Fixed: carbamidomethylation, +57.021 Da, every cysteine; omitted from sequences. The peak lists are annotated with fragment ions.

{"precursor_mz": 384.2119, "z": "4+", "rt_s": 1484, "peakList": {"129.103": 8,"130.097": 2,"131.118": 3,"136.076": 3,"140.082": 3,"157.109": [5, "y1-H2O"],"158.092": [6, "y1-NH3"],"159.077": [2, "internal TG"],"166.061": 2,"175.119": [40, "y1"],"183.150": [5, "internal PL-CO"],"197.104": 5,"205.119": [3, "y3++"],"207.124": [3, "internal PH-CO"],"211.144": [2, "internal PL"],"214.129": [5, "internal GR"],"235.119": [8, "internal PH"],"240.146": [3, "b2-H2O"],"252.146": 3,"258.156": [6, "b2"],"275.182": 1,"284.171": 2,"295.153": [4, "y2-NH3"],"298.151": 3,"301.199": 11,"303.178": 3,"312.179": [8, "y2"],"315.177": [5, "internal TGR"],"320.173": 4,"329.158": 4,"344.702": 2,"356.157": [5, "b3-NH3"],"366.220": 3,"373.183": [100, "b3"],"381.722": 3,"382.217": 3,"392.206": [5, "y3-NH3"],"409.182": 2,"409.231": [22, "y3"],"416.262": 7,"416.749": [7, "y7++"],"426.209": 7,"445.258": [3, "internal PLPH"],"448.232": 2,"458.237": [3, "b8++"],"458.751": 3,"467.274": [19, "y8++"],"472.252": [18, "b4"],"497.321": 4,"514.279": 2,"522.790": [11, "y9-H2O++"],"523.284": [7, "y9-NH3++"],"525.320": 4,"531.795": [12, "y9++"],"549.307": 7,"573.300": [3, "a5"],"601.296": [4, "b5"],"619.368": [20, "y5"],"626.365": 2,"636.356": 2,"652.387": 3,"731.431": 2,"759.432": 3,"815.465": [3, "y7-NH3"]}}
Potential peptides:
  RTDVETGRPLPHR [very high]
PTMs: none; Theoretical neutral mass: 1532.8172 Da; Explained intensity: 75%; Bond coverage: 9 of 12; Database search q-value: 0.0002; Source protein: DNA polymerase III subunit gamma/tau (dnaX, Q73K31); Protein's organism: Treponema denticola; Observed mass: 1532.818 Da

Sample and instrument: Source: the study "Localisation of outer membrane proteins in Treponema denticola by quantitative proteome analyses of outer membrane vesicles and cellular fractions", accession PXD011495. Biological source: Treponema denticola ATCC 35405. Experimental condition: strain: ATCC 35405. Cleavage enzyme: trypsin. Measured on Q Exactive.